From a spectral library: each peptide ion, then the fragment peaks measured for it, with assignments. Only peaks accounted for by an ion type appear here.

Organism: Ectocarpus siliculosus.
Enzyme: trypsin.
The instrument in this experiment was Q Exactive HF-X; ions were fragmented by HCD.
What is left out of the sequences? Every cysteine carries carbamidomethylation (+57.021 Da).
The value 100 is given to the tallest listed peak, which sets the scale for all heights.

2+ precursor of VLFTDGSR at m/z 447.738
<pre>
86.10 | 100 = imm L/I
185.17 | 80 = a2
120.08 | 61 = imm F
72.08 | 52 = imm V
682.32 | 46 = y6
319.17 | 29 = y3
535.25 | 28 = y5
213.16 | 28 = b2
175.12 | 23 = y1
</pre>
P(correct): 98%

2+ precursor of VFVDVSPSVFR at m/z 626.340
<pre>
219.15 | 100 = a2
120.08 | 93 = imm F
247.14 | 77 = b2
906.47 | 45 = y8
692.37 | 44 = y6
1005.54 | 41 = y9
175.12 | 30 = y1
605.34 | 28 = y5
791.44 | 26 = y7
362.17 | 12 = int. FVD
461.24 | 11 = b4
215.10 | 9 = int. VD
</pre>
P(correct): 99%